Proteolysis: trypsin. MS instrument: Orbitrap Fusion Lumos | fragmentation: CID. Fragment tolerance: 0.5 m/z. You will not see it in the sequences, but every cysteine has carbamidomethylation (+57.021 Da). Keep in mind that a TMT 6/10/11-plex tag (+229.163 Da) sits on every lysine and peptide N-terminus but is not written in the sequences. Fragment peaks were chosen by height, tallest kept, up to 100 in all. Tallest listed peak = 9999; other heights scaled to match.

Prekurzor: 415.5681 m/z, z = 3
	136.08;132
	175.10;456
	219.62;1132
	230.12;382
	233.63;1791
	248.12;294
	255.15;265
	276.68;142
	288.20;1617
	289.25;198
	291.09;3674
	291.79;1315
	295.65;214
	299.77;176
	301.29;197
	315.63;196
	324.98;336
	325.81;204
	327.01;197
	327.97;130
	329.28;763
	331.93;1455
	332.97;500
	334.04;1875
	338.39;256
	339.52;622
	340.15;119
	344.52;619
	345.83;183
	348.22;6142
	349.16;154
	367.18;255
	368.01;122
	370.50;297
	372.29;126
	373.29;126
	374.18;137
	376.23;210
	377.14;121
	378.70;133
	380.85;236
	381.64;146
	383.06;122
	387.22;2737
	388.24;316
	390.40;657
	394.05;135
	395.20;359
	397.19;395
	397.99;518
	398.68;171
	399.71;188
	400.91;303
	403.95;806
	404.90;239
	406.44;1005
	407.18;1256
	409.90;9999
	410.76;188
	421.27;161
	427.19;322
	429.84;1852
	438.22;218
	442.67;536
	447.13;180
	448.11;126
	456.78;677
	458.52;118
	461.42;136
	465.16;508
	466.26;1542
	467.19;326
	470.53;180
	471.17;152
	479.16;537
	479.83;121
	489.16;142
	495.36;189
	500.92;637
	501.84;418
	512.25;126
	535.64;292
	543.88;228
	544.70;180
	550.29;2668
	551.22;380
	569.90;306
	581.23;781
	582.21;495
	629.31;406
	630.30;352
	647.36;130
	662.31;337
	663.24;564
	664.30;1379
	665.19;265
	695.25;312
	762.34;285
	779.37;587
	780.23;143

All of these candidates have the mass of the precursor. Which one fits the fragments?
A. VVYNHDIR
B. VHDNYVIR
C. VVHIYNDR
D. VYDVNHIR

B = VHDNYVIR. Matched b and y ions per candidate: 8 for A, 19 for B, 7 for C and 7 for D.

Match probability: 0.99
Interpreted peaks: 175.10: y1, 233.63: b2++, 288.20: y2, 291.09: b3++, 329.28: b1, 348.22: b4++, 387.22: y3, 388.24: y3 isotope, 409.90: precursor-H2O+++, 429.84: b5++, 438.22: a2, 466.26: b2, 467.19: b2 isotope, 550.29: y4, 551.22: y4 isotope, 581.23: b3, 664.30: y5, 665.19: y5 isotope, 695.25: b4, 779.37: y6, 780.23: y6 isotope